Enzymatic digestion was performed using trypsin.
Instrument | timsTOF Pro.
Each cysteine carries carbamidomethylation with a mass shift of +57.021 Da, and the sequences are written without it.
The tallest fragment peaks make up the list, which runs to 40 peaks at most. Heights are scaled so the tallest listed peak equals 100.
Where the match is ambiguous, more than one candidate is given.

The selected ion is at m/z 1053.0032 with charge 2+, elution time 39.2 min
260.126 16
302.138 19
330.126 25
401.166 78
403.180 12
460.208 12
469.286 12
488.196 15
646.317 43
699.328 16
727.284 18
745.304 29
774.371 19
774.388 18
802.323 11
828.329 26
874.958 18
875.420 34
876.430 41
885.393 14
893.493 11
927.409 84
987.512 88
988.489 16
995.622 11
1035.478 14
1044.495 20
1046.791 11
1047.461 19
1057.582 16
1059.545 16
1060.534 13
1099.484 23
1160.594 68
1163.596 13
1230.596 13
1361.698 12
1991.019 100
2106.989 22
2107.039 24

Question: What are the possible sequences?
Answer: {"[+42.0106]-TDAASQETVTALTQDELNR": 0.99}

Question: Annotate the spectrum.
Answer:
927.409: b9-H2O+
401.166: b4+
1160.594: y10+
646.317: y5+
875.420: y7+
745.304: b7+
828.329: b8-H2O+
330.126: b3+
1099.484: b11-H2O+
1044.495: precursor-NH3++
302.138: a3+
774.371: y6+
727.284: b7-H2O+
988.489: y8+
1059.545: y9+
488.196: b5+
1230.596: b12+

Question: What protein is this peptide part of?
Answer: FeS assembly SUF system protein (CCNA_01935, A0A0H3C9H0), residues 2 to 20.

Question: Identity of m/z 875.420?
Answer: Peak m/z 875.420 -> y7+: the last 7 residues (TQDELNR), charge 1+.

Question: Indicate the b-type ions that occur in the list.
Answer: b3, b4, b5, b7 and b12.

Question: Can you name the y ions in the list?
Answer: y5, y6, y7, y8, y9 and y10.